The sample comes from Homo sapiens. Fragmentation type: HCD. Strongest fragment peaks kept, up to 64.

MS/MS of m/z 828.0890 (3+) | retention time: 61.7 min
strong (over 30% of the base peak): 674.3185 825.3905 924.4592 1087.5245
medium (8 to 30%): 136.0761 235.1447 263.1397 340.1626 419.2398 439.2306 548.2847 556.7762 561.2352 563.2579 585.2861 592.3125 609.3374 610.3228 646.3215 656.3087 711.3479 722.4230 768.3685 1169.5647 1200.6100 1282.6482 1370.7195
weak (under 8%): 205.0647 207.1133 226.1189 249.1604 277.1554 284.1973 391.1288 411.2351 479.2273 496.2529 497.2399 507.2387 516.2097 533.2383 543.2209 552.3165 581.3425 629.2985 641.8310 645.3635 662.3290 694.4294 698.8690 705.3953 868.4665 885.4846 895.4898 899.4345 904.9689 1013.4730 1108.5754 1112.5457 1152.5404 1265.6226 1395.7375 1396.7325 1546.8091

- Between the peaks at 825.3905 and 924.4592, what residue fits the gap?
  A residue mass of 99.0684, that of valine (V), matches the observed gap of 99.0687.

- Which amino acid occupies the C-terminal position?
  F = phenylalanine.

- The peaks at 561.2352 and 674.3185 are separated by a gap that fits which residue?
  A gap of 113.0833 fits leucine or isoleucine (L/I), residue mass 113.0841.

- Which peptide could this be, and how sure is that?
  - M(+15.99)GGEGLLPQNVGLLYVGGYERPF, high, 99%

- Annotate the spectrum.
  y7: 825.3905
y8: 924.4592
y9: 1087.5245
b7: 674.3185
y2: 263.1397
y6: 768.3685
imm Y: 136.0761
b12: 1169.5647
b7-CH4SO: 610.3228
b13: 1282.6482
b7-H2O: 656.3087
b6: 561.2352
y10: 1200.6100
y12: 1370.7195
internal PQN: 340.1626
internal PQNVGL: 609.3374
internal PQNV: 439.2306
y5: 711.3479
y3: 419.2398
y4: 548.2847
a7: 646.3215
internal PQNVG: 496.2529
internal PQ: 226.1189
b6-CH4SO: 497.2399
b14 13C: 1396.7325
b11: 1112.5457
b14: 1395.7375
b10: 1013.4730
b6-H2O: 543.2209
internal LY: 277.1554
b4: 391.1288
b2: 205.0647
internal LY-CO: 249.1604
b9: 899.4345
a6: 533.2383
y16++: 904.9689
internal GLL: 284.1973
b13-NH3: 1265.6226
b12-NH3: 1152.5404

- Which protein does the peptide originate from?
  mRNA-capping enzyme (RNGTT, O60942), residues 476 to 498.

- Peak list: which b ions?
  b2, b4, b6, b7, b9, b10, b11, b12, b13 and b14.

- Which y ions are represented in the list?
  y2, y3, y4, y5, y6, y7, y8, y9, y10, y12 and y16.